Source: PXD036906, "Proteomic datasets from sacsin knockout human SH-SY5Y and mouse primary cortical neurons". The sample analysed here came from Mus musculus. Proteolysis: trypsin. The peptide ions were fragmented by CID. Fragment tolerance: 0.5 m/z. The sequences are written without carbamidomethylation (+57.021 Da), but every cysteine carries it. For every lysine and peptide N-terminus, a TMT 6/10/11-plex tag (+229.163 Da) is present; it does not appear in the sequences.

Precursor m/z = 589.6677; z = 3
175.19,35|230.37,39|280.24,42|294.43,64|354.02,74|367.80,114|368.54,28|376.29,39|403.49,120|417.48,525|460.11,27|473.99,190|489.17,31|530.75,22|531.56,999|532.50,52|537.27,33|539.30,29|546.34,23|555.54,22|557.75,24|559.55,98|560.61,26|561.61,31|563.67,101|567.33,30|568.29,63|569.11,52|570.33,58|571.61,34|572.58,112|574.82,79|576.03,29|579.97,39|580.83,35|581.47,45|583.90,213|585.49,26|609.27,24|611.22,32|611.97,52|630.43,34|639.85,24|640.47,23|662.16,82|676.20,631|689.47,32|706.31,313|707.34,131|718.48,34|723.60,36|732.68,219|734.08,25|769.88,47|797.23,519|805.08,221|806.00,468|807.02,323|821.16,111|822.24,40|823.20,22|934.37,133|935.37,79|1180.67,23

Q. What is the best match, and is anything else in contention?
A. KFVIDCEIER (prob. 99%)

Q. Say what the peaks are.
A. 175.19 = y1 | 367.80 = b2(2+) | 417.48 = b3(2+) or y3 | 473.99 = b4(2+) | 531.56 = b5(2+) | 546.34 = y4 | 559.55 = a1 | 583.90 = prec-H2O(3+) | 676.20 = b7(2+) | 706.31 = y5 | 707.34 = y5+i | 732.68 = b8(2+) | 797.23 = b9(2+) | 821.16 = y6 | 822.24 = y6+i | 934.37 = y7 | 935.37 = y7+i | 1180.67 = y9

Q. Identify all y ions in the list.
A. y1, y4, y5, y6, y7 and y9.

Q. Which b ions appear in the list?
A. b2, b4, b5, b7, b8 and b9.

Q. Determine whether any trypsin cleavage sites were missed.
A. The sequence shows 1: after K1.

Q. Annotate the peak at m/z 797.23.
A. The peak at m/z 797.23 is b9(2+): the first 9 residues (KFVIDCEIE), charge 2+.